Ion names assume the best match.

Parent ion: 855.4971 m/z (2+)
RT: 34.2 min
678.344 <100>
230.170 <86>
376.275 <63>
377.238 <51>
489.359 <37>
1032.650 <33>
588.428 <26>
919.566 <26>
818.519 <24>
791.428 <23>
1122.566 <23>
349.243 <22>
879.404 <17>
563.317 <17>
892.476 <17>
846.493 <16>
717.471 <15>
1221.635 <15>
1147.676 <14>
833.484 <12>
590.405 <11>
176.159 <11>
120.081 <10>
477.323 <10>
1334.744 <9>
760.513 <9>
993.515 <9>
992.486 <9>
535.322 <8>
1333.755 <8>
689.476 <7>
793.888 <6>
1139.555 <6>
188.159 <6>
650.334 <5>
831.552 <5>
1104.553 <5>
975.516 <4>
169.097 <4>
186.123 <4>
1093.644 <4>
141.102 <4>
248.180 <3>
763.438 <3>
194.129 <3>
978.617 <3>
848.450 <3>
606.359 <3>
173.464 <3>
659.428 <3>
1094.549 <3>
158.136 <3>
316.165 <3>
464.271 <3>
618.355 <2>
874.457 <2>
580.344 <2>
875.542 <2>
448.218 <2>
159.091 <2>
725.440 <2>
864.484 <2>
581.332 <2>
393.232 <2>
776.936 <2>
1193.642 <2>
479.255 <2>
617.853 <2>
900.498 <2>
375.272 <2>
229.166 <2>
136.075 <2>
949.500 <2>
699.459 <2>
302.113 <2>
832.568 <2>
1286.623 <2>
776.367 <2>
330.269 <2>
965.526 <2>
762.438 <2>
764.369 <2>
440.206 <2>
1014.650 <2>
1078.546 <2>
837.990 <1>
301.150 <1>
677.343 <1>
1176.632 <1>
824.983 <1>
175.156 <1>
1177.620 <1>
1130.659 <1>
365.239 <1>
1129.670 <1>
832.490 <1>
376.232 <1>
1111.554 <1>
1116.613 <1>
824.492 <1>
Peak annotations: {"y(1)": 376.275, "y(2)": 489.359, "y(3)": 588.428, "y(4)": 717.471, "y(5)": 818.519, "y(6)": 919.566, "y(7)": 1032.650, "y(8)": 1147.676, "y(9)": 1333.755, "b(1)": 377.238, "b(2)": 563.317, "b(3)": 678.344, "b(4)": 791.428, "b(5)": 892.476, "b(6)": 993.515, "b(7)": 1122.566, "b(8)": 1221.635, "y(4)-H2O": 699.459, "y(8)-H2O": 1129.670, "y(8)-NH3": 1130.659, "b(5)-H2O": 874.457, "b(6)-H2O": 975.516, "b(7)-H2O": 1104.553, "a(1)": 349.243, "a(2)": 535.322, "a(4)": 763.438, "a(5)": 864.484, "a(6)": 965.526, "a(8)": 1193.642, "parent-H2O^2": 846.493, "int. WD": 302.113, "F immonium": 120.081, "W immonium": 159.091, "cleaved tag": 230.170}
Possible identities:
* (+229.16)-FWDLTTEVLK(+229.16)	99%
Modified residues: a TMT 6/10/11-plex tag on the N-terminus and a TMT 6/10/11-plex tag on K10
Calculated mass: 1708.9806 Da
Precursor error: -0.5 ppm
Explained intensity: 74%
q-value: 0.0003
Taxon: Chaetomium thermophilum

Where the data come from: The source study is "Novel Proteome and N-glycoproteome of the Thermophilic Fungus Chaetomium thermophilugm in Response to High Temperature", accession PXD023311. The sample analysed here came from Thermochaetoides thermophila. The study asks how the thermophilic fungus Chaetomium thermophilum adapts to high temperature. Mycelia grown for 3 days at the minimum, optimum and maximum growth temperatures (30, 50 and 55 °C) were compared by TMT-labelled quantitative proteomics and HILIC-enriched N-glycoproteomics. Digestion of the proteins employed trypsin. Fragmentation by HCD; spectra measured on Q Exactive Plus.